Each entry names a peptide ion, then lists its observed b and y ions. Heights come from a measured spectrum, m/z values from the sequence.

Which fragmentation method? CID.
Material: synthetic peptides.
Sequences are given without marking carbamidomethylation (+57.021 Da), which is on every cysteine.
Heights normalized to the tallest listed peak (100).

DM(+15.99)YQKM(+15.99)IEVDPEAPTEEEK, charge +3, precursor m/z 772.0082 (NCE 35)
{263.070, 1} = b2
{276.155, 1} = y2
{318.148, 1} = y5^2
{366.674, 1} = y6^2
{402.193, 1} = y7^2
{405.198, 1} = y3
{415.165, 1} = b6^2
{426.133, 1} = b3
{471.707, 3} = b7^2
{515.240, 100} = y9^2
{534.241, 1} = y4
{536.228, 19} = b8^2
{554.192, 5} = b4
{572.754, 19} = y10^2
{585.762, 18} = b9^2
{622.288, 8} = y11^2
{635.288, 1} = y5
{643.276, 58} = b10^2
{682.286, 2} = b5
{686.809, 2} = y12^2
{691.802, 5} = b11^2
{732.341, 38} = y6
{743.351, 3} = y13^2
{756.323, 9} = b12^2
{791.842, 20} = b13^2
{803.378, 16} = y7
{816.869, 1} = y14^2
{829.322, 4} = b6
{840.368, 1} = b14^2
{890.892, 1} = b15^2
{932.421, 8} = y8
{942.406, 8} = b7
{944.946, 2} = y16^2
{1029.474, 64} = y9
{1071.448, 12} = b8
{1099.995, 1} = y18^2
{1144.500, 22} = y10
{1170.517, 12} = b9
{1243.569, 6} = y11
{1285.544, 31} = b10
{1372.611, 1} = y12
{1485.696, 1} = y13
{1511.639, 1} = b12
{1582.676, 1} = b13

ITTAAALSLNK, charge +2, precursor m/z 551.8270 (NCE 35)
{215.139, 17} = b2
{261.156, 10} = y2
{316.187, 2} = b3
{323.200, 1} = y6^2
{374.240, 15} = y3
{387.224, 8} = b4
{394.237, 4} = y8^2
{444.761, 31} = y9^2
{458.261, 16} = b5
{461.272, 76} = y4
{495.285, 4} = y10^2
{529.298, 32} = b6
{574.356, 34} = y5
{642.382, 52} = b7
{645.393, 51} = y6
{716.430, 51} = y7
{729.414, 9} = b8
{787.467, 22} = y8
{842.498, 7} = b9
{888.515, 100} = y9
{956.541, 11} = b10
{989.563, 8} = y10

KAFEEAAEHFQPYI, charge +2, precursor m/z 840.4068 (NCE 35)
{295.165, 4} = y2
{347.208, 1} = b3
{374.187, 1} = b7^2
{392.218, 34} = y3
{438.709, 1} = b8^2
{467.227, 1} = y7^2
{476.250, 1} = b4
{507.238, 2} = b9^2
{520.277, 2} = y4
{538.264, 1} = y9^2
{580.772, 2} = b10^2
{602.785, 1} = y10^2
{605.293, 2} = b5
{644.801, 21} = b11^2
{667.307, 1} = y11^2
{667.345, 1} = y5
{676.330, 4} = b6
{693.328, 10} = b12^2
{740.841, 1} = y12^2
{747.367, 5} = b7
{774.859, 53} = b13^2
{776.359, 2} = y13^2
{804.404, 9} = y6
{876.410, 9} = b8
{933.446, 3} = y7
{1004.484, 4} = y8
{1013.469, 10} = b9
{1075.521, 4} = y9
{1160.537, 17} = b10
{1204.563, 3} = y10
{1288.596, 100} = b11
{1333.606, 2} = y11
{1385.648, 1} = b12
{1480.674, 2} = y12
{1548.712, 1} = b13
{1551.711, 2} = y13

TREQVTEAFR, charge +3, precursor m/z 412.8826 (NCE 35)
{175.119, 16} = y1
{194.103, 1} = b3^2
{197.116, 1} = y3^2
{258.132, 6} = b4^2
{258.156, 6} = b2
{261.637, 6} = y4^2
{307.666, 51} = b5^2
{312.161, 77} = y5^2
{322.187, 19} = y2
{358.190, 100} = b6^2
{361.695, 8} = y6^2
{387.199, 5} = b3
{393.224, 51} = y3
{422.712, 20} = b7^2
{458.230, 21} = b8^2
{490.246, 2} = y8^2
{515.257, 21} = b4
{522.267, 72} = y4
{531.764, 2} = b9^2
{614.326, 36} = b5
{623.315, 63} = y5
{715.373, 8} = b6
{722.383, 2} = y6
{844.416, 1} = b7
{915.453, 1} = b8

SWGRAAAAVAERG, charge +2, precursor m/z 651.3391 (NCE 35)
{232.140, 20} = y2
{274.119, 13} = b2
{315.161, 3} = b6^2
{331.140, 2} = b3
{337.185, 2} = y7^2
{361.183, 4} = y3
{386.198, 4} = b8^2
{408.222, 2} = y9^2
{432.220, 19} = y4
{435.733, 5} = b9^2
{471.251, 11} = b10^2
{486.273, 12} = y10^2
{487.241, 29} = b4
{514.783, 18} = y11^2
{531.289, 22} = y5
{558.278, 14} = b5
{602.326, 24} = y6
{613.823, 100} = b12^2
{629.315, 26} = b6
{673.363, 30} = y7
{700.353, 11} = b7
{744.400, 45} = y8
{771.390, 25} = b8
{815.437, 80} = y9
{870.458, 49} = b9
{941.495, 32} = b10
{971.538, 3} = y10
{1028.560, 1} = y11
{1070.538, 51} = b11

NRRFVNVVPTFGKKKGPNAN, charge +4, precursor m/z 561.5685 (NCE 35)
{204.098, 2} = y2
{214.130, 2} = b3^2
{225.135, 1} = b5^3
{243.473, 1} = y7^3
{263.149, 1} = b6^3
{271.151, 1} = b2
{286.171, 1} = y8^3
{287.664, 1} = b4^2
{296.172, 1} = b7^3
{305.179, 1} = y9^3
{318.141, 3} = y3
{329.195, 1} = b8^3
{337.198, 1} = b5^2
{354.201, 1} = y10^3
{361.545, 1} = b9^3
{364.706, 5} = y7^2
{394.220, 9} = b6^2
{395.228, 3} = b10^3
{415.194, 7} = y4
{420.235, 7} = y12^3
{427.252, 3} = b3
{428.754, 10} = y8^2
{443.754, 29} = b7^2
{444.251, 29} = b11^3
{453.258, 3} = y13^3
{457.264, 7} = y9^2
{463.258, 3} = b12^3
{472.215, 9} = y5
{493.288, 57} = b8^2
{505.956, 5} = b13^3
{524.295, 96} = y15^3
{541.815, 20} = b9^2
{548.655, 51} = b14^3
{574.321, 1} = b4
{581.322, 2} = y11^2
{591.353, 18} = b15^3
{592.338, 100} = b10^2
{600.310, 17} = y6
{606.340, 1} = y17^3
{629.849, 31} = y12^2
{642.711, 15} = b17^3
{658.374, 5} = y18^3
{665.873, 62} = b11^2
{673.389, 4} = b5
{679.383, 15} = y13^2
{694.383, 81} = b12^2
{710.408, 17} = y19^3
{728.405, 36} = y7
{758.431, 50} = b13^2
{785.939, 4} = y15^2
{787.432, 2} = b6
{822.478, 9} = b14^2
{835.473, 1} = y16^2
{856.500, 2} = y8
{886.501, 2} = b7
{886.526, 2} = b15^2
{909.007, 1} = y17^2
{913.521, 6} = y9
{963.563, 1} = b17^2
{985.569, 2} = b8
{987.058, 1} = y18^2
{1060.590, 1} = y10
{1082.622, 1} = b9
{1183.669, 1} = b10
{1258.690, 1} = y12